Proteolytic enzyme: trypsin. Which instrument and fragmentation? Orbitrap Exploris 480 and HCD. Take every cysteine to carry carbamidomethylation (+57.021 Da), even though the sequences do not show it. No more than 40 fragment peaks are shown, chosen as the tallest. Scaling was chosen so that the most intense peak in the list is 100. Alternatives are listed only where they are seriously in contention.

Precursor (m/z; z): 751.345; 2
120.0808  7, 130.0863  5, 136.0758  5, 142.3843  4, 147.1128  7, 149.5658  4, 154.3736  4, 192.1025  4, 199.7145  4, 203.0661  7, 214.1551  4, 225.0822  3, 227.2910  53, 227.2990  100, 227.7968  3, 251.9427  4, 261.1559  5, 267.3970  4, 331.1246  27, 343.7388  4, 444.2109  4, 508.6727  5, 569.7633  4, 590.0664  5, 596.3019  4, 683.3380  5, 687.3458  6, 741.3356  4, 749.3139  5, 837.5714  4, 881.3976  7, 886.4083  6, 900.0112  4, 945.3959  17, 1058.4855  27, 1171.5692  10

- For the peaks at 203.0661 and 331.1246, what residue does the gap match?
  They sit 128.0585 apart, and that matches glutamine (Q) (residue mass 128.0586).

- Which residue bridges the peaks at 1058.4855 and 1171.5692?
  The difference is 113.0837, which corresponds to leucine or isoleucine (L/I), residue mass 113.0841.

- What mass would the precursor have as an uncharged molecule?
  With 1.00728 as the proton mass, (m/z − 1.00728) × 2 = 1500.675 Da.

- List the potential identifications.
  SDQLLDM(ox)SSTFNK (99%)

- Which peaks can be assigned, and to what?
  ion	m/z
y1	147.11
y2	261.16
y5	596.30
y6	683.34
y8	945.40
y9	1058.49
y10	1171.57
b2	203.07
b3	331.12
b4	444.21
y1-NH3	130.09
y8-CH4SO	881.40
Imm-F	120.08

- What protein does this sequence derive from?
  Vesicle-associated membrane protein 5 (VAMP5, O95183), residues 41 to 53.